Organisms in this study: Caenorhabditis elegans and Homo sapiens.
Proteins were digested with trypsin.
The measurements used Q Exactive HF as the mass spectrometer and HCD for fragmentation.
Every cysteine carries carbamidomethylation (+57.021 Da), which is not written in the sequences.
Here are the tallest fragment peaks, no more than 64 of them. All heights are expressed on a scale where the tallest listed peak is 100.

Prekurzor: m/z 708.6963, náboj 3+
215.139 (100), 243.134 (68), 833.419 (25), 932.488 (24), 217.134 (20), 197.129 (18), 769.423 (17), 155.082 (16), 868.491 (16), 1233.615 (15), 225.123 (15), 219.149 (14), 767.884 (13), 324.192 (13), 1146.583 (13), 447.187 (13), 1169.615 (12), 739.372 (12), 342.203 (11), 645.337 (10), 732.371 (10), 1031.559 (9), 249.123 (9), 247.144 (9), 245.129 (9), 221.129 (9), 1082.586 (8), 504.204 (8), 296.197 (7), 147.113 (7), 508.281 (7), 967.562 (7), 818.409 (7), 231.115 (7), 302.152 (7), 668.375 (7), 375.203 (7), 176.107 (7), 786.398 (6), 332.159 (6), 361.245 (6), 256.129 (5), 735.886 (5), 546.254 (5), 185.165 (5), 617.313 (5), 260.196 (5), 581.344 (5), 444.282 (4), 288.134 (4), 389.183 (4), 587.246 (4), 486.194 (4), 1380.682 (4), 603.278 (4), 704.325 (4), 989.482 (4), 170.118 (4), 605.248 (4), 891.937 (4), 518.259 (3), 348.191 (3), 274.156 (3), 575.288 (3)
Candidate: ELVFTGPFSDVVTSHM[Oxidation]TLK (99%)
Modified residues: oxidation on M16 | Calculated mass: 2123.0609 Da | Mass error: +2.9 ppm | Bond coverage: 17 of 18 | Taxon: Caenorhabditis elegans | Precursor neutral mass: 2123.067 Da
Fragment matches: y1 (147.113); int GP (155.082); a2 (215.139); int PF-CO (217.134); int VF-CO (219.149); int FT-CO (221.129); b2-H2O (225.123); int FT-H2O (231.115); b2 (243.134); int PF (245.129); int VF (247.144); int FT (249.123); int TGP (256.129); y2 (260.196); int GPF (302.152); b3-H2O (324.192); int PFS (332.159); b3 (342.203); int VFT (348.191); y3 (361.245); int GPFS (389.183); y4-CH4SO (444.282); int PFSD (447.187); y4 (508.281); int PFSDV (546.254); y5-CH4SO (581.344); y11 2+ (617.313); y5 (645.337); y6-CH4SO (668.375); y6 (732.371); y14-CH4SO 2+ (735.886); y13 2+ (739.372); y14 2+ (767.884); y7-CH4SO (769.423); y15 2+ (818.409); y7 (833.419); y8-CH4SO (868.491); y16 2+ (891.937); y8 (932.488); y9-CH4SO (967.562); b18 2+ (989.482); y9 (1031.559); y10-CH4SO (1082.586); y10 (1146.583); y11-CH4SO (1169.615); y11 (1233.615); y12 (1380.682)